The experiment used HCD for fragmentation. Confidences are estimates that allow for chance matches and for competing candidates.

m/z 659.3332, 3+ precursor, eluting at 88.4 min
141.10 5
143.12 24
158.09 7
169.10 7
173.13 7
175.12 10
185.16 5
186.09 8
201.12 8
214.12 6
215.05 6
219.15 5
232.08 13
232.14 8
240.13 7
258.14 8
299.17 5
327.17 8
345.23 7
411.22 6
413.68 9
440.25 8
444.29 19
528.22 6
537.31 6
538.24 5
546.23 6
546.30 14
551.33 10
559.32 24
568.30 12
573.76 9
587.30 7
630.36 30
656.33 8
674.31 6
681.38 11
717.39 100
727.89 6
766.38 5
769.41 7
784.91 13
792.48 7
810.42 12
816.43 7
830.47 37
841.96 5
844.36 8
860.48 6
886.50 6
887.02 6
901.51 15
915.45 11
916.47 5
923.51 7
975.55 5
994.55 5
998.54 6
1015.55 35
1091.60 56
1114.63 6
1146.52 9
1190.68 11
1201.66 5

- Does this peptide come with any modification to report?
  Reportable modification: yes; carbamidomethylation on C2.

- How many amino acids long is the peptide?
  20 residues in total.

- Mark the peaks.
  * 175.12 = y1 +R
* 232.14 = y2 +G
* 345.23 = y3 +L
* 444.29 = y4 +V
* 559.32 = y5 +D
* 630.36 = y6 +A
* 717.39 = y7 +S
* 830.47 = y8 +L
* 901.51 = y9 +A
* 1015.55 = y10 +N
* 1114.63 = y11 +V
* 1201.66 = y12 +S
* 232.08 = b2 +AC[Carbamidomethyl]
* 546.23 = b6
* 1146.52 = b12
* 158.09 = y1-NH3
* 998.54 = y10-NH3
* 528.22 = b6-H2O
* 844.36 = b9-H2O
* 173.13 = internal-SI-CO
* 186.09 = internal-NA
* 201.12 = internal-SI
* 214.12 = internal-VN
* 240.13 = internal-GSI-H2O
* 258.14 = internal-GSI
* 299.17 = internal-NAL

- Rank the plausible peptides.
  AC[Carbamidomethyl]GGSIQTSVNALSADVLGR (secure, 99%)

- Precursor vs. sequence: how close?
  Theoretical m/z 659.3337; mass error -0.8 ppm.